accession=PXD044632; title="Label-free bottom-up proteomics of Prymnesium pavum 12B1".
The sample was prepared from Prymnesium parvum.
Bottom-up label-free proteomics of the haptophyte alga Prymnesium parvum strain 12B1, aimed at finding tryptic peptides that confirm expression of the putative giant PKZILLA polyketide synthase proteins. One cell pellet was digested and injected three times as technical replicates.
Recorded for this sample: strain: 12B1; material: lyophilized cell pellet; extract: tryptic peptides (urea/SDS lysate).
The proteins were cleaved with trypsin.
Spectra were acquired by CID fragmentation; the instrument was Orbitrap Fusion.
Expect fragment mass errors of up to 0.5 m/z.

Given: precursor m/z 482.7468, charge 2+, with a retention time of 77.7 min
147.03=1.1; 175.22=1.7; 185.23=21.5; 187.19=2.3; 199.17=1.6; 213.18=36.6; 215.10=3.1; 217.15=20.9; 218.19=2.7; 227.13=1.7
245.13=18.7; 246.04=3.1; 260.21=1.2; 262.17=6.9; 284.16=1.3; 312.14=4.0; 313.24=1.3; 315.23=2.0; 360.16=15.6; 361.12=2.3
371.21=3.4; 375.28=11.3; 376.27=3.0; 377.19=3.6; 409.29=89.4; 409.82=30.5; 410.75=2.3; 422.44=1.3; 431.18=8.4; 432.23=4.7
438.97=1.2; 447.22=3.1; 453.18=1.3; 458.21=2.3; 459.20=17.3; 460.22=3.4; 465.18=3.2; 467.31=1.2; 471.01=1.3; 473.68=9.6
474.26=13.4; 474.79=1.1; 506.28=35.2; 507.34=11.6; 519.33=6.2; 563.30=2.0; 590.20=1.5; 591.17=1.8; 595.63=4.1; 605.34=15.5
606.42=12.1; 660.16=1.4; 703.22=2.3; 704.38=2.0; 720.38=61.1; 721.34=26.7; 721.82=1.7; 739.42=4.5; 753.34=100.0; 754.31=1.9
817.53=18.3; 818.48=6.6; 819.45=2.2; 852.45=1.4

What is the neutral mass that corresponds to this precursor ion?
In daltons, 963.479, from (m/z − 1.00728) × 2.

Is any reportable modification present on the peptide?
Modifications to report: none.

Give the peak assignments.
{"262.17": "y(2)", "375.28": "y(3)", "506.28": "y(4)", "605.34": "y(5)", "720.38": "y(6)", "817.53": "y(7)", "409.29": "y(7)++", "245.13": "b(2)", "360.16": "b(3)", "459.20": "b(4)", "217.15": "a(2)", "473.68": "p-H2O++", "361.12": "b(3) iso1", "376.27": "y(3) iso1", "460.22": "b(4) iso1", "507.34": "y(4) iso1", "721.34": "y(6) iso1", "818.48": "y(7) iso1"}

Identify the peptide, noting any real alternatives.
FPDVMLSR 99%